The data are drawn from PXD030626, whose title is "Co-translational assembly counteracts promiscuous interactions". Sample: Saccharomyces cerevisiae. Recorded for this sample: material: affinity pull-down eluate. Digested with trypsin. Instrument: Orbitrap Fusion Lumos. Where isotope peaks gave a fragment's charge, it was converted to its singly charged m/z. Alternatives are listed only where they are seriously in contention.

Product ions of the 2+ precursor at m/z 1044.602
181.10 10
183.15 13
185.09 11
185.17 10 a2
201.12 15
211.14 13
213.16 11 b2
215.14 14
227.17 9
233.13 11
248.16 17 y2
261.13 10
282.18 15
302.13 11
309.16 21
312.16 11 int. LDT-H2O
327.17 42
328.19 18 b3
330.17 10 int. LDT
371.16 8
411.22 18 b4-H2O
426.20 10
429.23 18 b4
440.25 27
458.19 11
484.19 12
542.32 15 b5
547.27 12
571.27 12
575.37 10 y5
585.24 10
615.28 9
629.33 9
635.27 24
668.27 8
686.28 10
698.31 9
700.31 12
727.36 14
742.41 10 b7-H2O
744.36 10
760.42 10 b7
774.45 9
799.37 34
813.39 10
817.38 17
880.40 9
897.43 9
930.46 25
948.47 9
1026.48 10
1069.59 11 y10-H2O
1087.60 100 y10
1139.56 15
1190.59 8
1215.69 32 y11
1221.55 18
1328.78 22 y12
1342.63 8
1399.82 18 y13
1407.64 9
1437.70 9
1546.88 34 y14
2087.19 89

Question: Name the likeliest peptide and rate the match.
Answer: VLDTIFALKPSNVDTLLTK
How sure: firm, 99%

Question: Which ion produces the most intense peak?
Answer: The annotation at m/z 1087.60 is y10, which stands for the last 10 residues (PSNVDTLLTK), charge 1+.

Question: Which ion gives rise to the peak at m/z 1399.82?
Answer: m/z 1399.82: y13, the last 13 residues (ALKPSNVDTLLTK), charge 1+.